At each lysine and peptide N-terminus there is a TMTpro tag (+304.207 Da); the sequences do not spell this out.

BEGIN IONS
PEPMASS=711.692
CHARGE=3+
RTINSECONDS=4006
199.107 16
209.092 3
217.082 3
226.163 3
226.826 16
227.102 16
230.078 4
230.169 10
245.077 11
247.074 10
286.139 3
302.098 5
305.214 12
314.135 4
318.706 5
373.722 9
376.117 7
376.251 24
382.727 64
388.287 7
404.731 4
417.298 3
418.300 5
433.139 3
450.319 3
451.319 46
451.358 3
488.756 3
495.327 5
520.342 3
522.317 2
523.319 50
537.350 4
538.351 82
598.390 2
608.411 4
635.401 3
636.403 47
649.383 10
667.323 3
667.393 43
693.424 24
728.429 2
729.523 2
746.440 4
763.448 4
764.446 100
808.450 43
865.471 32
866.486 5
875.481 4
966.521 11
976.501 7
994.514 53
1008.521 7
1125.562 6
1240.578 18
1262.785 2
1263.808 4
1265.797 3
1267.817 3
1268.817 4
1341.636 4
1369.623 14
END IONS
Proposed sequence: AFLGDGEMDEPESK
How sure: confident, 99%
Other contenders: none close
PTMs: only the fixed ones
Chemical formula: C80[13C]14H147N17[15N]4O32S
Monoisotopic mass: 2132.0593 Da
Intensity explained: 89%
Bonds covered: 13 of 13
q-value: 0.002
Cleavage: one end was not made by the enzyme
Order not shown by the fragments: none
Peaks accounted for:
EP-CO internal	199.107
EP-H2O internal	209.092
ES internal	217.082
y1²⁺	226.163
EP internal	227.102
GDG internal	230.078
DE internal	245.077
MD internal	247.074
LGD internal	286.139
DGE internal	302.098
intact tag	305.214
PES internal	314.135
y4-H2O²⁺	373.722
EMD internal	376.117
b1	376.251
y4²⁺	382.727
DGEM internal	433.139
y1	451.319
a2	495.327
y2-H2O	520.342
b2	523.319
y2	538.351
a3	608.411
b3	636.403
y3-H2O	649.383
y3	667.393
b4	693.424
y4-H2O	746.440
y4	764.446
b5	808.450
b6	865.471
y5-H2O	875.481
a7	966.521
b7-H2O	976.501
b7	994.514
y6	1008.521
b8	1125.562
b9	1240.578
a10	1341.636
b10	1369.623

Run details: The protein sample was treated with trypsin for digestion. Mass spectrometer used: Orbitrap Fusion Lumos.